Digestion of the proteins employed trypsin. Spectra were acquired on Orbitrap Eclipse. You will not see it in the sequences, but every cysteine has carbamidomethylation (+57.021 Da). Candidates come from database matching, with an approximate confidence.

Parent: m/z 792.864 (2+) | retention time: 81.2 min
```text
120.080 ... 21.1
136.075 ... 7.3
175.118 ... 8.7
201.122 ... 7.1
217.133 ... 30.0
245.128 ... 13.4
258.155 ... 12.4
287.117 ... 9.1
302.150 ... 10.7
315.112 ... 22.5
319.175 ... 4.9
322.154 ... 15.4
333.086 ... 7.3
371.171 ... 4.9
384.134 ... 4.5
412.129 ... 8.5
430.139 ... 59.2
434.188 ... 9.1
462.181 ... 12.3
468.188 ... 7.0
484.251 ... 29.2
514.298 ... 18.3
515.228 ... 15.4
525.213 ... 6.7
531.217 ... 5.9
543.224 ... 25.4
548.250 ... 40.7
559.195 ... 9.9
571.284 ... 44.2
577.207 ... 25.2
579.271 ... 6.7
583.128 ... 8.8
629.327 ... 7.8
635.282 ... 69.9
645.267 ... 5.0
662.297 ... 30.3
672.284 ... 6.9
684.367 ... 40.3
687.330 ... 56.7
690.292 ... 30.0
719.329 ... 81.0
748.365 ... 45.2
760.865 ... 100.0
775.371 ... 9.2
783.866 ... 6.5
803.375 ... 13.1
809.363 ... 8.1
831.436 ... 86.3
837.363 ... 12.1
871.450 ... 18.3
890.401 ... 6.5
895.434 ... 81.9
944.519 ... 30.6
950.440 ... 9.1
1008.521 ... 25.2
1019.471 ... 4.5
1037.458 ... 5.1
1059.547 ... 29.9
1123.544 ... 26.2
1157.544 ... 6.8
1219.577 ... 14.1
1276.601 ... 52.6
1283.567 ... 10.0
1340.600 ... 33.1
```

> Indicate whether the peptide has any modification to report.
Yes, modified as follows: oxidation on M12.

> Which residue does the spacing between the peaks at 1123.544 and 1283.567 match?
Gap: 160.023 | Match: cysteine (C) with carbamidomethylation | Residue mass: 160.031

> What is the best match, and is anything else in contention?
FPGCDIFLSPEM(ox)R - secure

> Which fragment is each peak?
120.080 imm. F; 175.118 y1; 201.122 LS internal; 217.133 a2; 245.128 b2; 258.155 y2-CH4SO; 302.150 b3; 315.112 PGC internal; 322.154 y2; 333.086 GCD internal; 430.139 PGCD internal; 434.188 a4; 462.181 b4; 484.251 y4-CH4SO; 531.217 y4-NH3; 543.224 PGCDI internal; 548.250 y4; 559.195 b5-H2O; 571.284 y5-CH4SO; 577.207 b5; 635.282 y5; 662.297 a6; 672.284 b6-H2O; 684.367 y6-CH4SO; 687.330 y12-CH4SO++; 690.292 b6; 719.329 y12++; 748.365 y6; 760.865 precursor-CH4SO++; 809.363 a7; 831.436 y7-CH4SO; 837.363 b7; 895.434 y7; 944.519 y8-CH4SO; 950.440 b8; 1008.521 y8; 1019.471 b9-H2O; 1059.547 y9-CH4SO; 1123.544 y9; 1219.577 y10-CH4SO; 1276.601 y11-CH4SO; 1283.567 y10; 1340.600 y11

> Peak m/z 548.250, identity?
The identity of the m/z 548.250 peak is y4: the last 4 residues (PEMR), charge 1+.